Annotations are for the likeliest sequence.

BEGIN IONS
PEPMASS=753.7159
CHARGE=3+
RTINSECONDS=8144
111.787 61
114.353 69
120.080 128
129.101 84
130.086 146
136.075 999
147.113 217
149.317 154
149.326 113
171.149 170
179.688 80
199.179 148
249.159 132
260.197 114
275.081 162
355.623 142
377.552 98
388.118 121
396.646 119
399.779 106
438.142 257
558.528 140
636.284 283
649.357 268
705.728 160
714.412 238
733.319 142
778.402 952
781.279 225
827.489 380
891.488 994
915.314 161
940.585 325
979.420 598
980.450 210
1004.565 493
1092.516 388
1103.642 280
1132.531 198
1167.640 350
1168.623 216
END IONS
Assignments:
mz,ion
147.113,y1
260.197,y2
649.357,y5
778.402,y6
891.488,y7
1004.565,y8
1167.640,y9
636.284,b5
979.420,b8
1092.516,b9
129.101,y1-H2O
130.086,y1-NH3
827.489,y7-CH4SO
1103.642,y9-CH4SO
171.149,a2
275.081,int C(+57.02)N
438.142,int C(+57.02)NY
136.075,immonium Y
Putative peptide: VVC(+57.02)NYLDDIYLIEEM(+15.99)LLK [0.99]
Modifications: carbamidomethylation on C3 and oxidation on M15
Mass error: +2.0 ppm
Matched intensity: 67%
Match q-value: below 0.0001
Observed mass: 2258.126 Da
Order not shown by the fragments: V1-Y5, L6-D8, E14-L16

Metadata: The origin of the sample is Staphylococcus aureus. The study asks how Staphylococcus aureus maintains population fitness in stationary phase after growth with excess glucose, proposing that acetate-induced protein damage triggers ClpXP-dependent cell death by degrading antioxidant capacity. Proteomes of a clpP mutant and wild type were compared in stationary phase, with three biological replicates per group. Protein digestion was performed with trypsin. For these measurements the instrument was Orbitrap Fusion Lumos.